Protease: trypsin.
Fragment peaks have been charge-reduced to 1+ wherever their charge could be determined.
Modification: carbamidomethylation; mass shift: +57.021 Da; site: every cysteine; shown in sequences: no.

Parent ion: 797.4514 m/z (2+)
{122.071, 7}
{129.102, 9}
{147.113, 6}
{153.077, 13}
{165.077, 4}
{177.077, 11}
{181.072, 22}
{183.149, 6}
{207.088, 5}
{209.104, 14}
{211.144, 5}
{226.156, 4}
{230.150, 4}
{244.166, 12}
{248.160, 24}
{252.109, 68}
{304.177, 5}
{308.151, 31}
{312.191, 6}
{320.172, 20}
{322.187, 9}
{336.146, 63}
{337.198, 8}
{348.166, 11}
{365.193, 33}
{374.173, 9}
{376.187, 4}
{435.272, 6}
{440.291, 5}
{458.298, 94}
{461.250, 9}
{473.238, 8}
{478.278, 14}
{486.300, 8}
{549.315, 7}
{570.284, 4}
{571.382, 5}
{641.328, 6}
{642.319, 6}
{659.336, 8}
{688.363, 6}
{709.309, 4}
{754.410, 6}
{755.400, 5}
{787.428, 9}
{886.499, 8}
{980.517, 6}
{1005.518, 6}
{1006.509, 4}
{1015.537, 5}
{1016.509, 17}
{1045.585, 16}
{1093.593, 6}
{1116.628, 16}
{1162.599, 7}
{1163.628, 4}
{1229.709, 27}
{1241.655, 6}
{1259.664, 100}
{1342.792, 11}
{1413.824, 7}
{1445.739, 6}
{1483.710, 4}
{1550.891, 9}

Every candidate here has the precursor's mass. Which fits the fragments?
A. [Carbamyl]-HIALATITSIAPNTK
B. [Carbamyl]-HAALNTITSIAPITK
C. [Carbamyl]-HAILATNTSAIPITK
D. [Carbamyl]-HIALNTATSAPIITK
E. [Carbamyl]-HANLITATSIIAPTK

(C)
Looking at matched b and y ions, we get 10 for A, 7 for B, 14 for C, 9 for D and 6 for E.

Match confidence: 90%
Assignments: 147.113 y1 +K, 248.160 y2 +T, 458.298 y4 +PI, 571.382 y5 +I, 1045.585 y10, 1116.628 y11 +A, 1229.709 y12 +L, 1342.792 y13 +I, 1413.824 y14 +A, 181.072 b1 +[Carbamyl]-H, 252.109 b2 +A, 365.193 b3 +I, 478.278 b4 +L, 549.315 b5 +A, 129.102 y1-H2O, 230.150 y2-H2O, 440.291 y4-H2O, 1005.518 b10-H2O, 153.077 a1, 337.198 a3, 183.149 int(IP-CO), 211.144 int(IP), 312.191 int(PIT)